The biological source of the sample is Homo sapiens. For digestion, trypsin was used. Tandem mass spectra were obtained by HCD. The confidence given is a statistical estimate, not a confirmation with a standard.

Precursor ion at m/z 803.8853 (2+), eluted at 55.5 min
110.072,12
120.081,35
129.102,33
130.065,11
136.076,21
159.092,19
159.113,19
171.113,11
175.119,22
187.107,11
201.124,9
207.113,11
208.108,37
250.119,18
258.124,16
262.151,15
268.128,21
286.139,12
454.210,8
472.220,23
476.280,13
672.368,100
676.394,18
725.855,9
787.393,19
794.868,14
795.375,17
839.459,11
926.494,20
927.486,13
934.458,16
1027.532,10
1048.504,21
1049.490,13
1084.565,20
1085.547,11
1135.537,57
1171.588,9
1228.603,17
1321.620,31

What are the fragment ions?
672.368 (y6), 1135.537 (y10), 120.081 (F immonium), 1321.620 (y11), 472.220 (b3), 175.119 (y1), 1048.504 (y9), 268.128 (b2-H2O), 787.393 (y7), 159.092 (W immonium), 795.375 (p-H2O^2 M+1), 934.458 (y8), 794.868 (p-H2O^2), 286.139 (b2), 171.113 (internal GL), 454.210 (b3-H2O)

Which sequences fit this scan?
[+42.0106]-DKWSNFDPTGLER
Estimated confidence: 90%
Other possibilities: none close

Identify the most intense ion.
The peak at m/z 672.368 is assigned to y6, which represents the last 6 residues (PTGLER), charge 1+.

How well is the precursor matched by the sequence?
Calc. m/z 803.8784, error +8.5 ppm.

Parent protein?
ATPase family AAA domain-containing protein 3A (ATAD3A, Q9NVI7), residues 45 to 57; it is shared, with other genes numbering 1.

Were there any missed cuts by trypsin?
The enzyme failed to cut after K2, giving a count of 1.